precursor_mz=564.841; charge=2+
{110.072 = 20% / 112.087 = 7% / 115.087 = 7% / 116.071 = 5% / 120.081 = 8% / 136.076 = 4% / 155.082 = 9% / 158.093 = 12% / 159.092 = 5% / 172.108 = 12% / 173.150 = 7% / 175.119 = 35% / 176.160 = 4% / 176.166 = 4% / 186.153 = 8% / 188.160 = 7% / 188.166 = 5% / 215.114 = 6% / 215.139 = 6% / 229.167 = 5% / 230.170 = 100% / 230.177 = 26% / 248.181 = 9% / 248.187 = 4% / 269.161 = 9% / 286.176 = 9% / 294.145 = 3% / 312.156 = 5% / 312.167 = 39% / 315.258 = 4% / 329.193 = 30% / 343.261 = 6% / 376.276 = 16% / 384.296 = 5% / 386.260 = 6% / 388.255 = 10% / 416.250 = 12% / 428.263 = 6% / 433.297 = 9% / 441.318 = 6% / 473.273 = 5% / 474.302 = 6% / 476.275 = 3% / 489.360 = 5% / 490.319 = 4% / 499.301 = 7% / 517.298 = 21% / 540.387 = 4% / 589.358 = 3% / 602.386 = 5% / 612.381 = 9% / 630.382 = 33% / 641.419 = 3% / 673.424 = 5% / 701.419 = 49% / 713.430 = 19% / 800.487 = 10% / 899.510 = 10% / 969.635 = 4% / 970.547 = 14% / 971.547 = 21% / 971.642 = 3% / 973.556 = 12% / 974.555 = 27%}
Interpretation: (tmt)-WTLAVPGR [0.99]
Matched intensity: 55%; Species: Homo sapiens; Residues the ladder does not order: P6-G7
Peak assignments: imm R-NH3 (112.087), y1-NH3 (158.093), imm W (159.092), y1 (175.119), y2-NH3 (215.114), tag ion (230.170), internal-TLA (286.176), y3-NH3 (312.167), y3 (329.193), a1 (388.255), b1 (416.250), y4 (428.263), y5 (499.301), b2 (517.298), a3 (602.386), y6 (612.381), b3 (630.382), a4 (673.424), b4 (701.419), y7 (713.430), b5 (800.487)

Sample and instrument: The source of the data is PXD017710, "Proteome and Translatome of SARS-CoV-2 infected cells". Organism: Homo sapiens. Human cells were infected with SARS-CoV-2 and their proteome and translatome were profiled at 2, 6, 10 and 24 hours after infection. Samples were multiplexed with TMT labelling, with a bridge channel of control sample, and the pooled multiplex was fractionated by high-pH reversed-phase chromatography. Cleaved with trypsin. MS instrument: Q Exactive HF | fragmentation: HCD.